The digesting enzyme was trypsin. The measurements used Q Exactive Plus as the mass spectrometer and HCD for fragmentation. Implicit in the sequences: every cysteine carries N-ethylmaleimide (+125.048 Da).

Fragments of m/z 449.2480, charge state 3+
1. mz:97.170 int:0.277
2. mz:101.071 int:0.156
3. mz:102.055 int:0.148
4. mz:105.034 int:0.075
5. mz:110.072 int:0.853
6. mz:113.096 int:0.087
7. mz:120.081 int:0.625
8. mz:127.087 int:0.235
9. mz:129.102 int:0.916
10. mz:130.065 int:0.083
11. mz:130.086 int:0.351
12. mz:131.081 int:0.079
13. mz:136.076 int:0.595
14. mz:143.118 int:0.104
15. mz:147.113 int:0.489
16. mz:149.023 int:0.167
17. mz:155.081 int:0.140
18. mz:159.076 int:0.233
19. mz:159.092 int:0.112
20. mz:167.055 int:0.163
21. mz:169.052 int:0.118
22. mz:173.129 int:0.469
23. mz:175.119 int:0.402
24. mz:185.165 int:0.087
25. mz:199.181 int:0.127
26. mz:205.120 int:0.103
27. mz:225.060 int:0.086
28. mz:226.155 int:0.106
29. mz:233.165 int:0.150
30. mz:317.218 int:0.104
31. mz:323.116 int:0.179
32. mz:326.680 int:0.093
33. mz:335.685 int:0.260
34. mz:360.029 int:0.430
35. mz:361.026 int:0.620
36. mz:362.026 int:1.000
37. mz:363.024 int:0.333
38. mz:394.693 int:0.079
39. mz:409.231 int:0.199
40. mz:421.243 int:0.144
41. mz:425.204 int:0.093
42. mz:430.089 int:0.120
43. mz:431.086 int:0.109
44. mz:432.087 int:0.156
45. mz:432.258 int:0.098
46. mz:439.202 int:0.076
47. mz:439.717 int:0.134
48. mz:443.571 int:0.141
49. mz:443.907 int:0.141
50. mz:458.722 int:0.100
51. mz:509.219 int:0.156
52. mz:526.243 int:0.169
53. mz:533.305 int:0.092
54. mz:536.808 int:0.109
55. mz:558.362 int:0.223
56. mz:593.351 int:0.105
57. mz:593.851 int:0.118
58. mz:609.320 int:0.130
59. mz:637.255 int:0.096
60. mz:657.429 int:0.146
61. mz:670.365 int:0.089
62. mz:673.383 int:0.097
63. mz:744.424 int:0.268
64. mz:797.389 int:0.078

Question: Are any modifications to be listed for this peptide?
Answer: Modifications to report: none.

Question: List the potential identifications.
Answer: KMEHYVLQAVK (prob. 99%)

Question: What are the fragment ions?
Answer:
y1-H2O 129.102
imm. H 110.072
imm. Y 136.076
y1 147.113
y1-NH3 130.086
y5 558.362
b4 526.243
imm. Q 101.071
b4-NH3 509.219
imm. E 102.055
y6 657.429
parent-NH3+++ M+1 443.907
parent-NH3+++ 443.571
y10++ 609.320
y3 317.218
b6++ 394.693

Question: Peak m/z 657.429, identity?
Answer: m/z 657.429 is identified as y6, representing the last 6 residues (VLQAVK), charge 1+.

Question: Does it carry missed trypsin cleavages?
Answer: The peptide has 1, after K1.

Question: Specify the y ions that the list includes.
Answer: y1, y3, y5, y6 and y10.

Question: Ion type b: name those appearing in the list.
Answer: b4 and b6.